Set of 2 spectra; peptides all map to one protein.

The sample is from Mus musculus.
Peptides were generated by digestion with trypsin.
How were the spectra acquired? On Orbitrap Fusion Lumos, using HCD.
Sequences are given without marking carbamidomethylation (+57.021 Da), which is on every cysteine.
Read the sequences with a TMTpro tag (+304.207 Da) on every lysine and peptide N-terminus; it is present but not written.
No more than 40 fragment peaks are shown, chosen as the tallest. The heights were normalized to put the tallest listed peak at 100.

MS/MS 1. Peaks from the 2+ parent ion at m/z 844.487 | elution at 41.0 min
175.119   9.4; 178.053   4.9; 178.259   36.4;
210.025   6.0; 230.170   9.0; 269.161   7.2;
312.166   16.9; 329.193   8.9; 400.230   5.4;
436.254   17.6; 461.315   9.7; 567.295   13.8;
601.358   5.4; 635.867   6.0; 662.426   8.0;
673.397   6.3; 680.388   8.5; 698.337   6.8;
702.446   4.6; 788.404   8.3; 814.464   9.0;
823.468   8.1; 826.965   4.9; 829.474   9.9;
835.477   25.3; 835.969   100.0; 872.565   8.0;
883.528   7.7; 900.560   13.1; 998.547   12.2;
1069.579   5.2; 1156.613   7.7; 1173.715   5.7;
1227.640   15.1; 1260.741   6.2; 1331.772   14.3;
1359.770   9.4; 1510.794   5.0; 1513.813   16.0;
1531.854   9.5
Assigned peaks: 175.119 is y1; 312.166 is y3-NH3; 329.193 is y3; 400.230 is y4; 461.315 is b1; 601.358 is b9^2; 635.867 is b10-H2O^2; 673.397 is b4-NH3; 680.388 is b11^2; 788.404 is y8; 835.477 is precursor-H2O^2; 835.969 is precursor-NH3^2; 872.565 is a6; 883.528 is b6-NH3; 900.560 is b6; 998.547 is y10; 1069.579 is y11; 1156.613 is y12; 1227.640 is y13; 1331.772 is a11; 1359.770 is b11
Peptide call: RASAPLPGFSAPGR (99%)

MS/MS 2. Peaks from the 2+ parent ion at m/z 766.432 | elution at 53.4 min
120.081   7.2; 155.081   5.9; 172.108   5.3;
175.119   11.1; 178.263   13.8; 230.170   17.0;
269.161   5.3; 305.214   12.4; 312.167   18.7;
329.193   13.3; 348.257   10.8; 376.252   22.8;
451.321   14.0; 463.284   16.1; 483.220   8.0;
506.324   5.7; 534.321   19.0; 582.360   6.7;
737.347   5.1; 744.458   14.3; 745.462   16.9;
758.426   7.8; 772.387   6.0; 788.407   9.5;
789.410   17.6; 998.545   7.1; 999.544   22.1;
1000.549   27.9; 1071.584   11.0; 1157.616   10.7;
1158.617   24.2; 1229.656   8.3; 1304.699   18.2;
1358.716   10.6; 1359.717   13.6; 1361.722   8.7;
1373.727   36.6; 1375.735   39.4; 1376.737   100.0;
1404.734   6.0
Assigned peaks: 120.081 is Imm-F; 175.119 is y1; 305.214 is tag ion; 312.167 is y3-NH3; 329.193 is y3; 348.257 is a1; 376.252 is b1; 463.284 is b2; 506.324 is a3; 534.321 is b3; 744.458 is b5; 788.407 is y8; 998.545 is y10
Peptide call: ASAPLPGFSAPGR (99%)

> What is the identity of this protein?
Heat shock protein beta-6 (Hspb6, Q5EBG6).

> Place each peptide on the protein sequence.
RASAPLPGFSAPGR (14-27), ASAPLPGFSAPGR (15-27).

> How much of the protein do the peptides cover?
Covered residues: 14/162 (9%).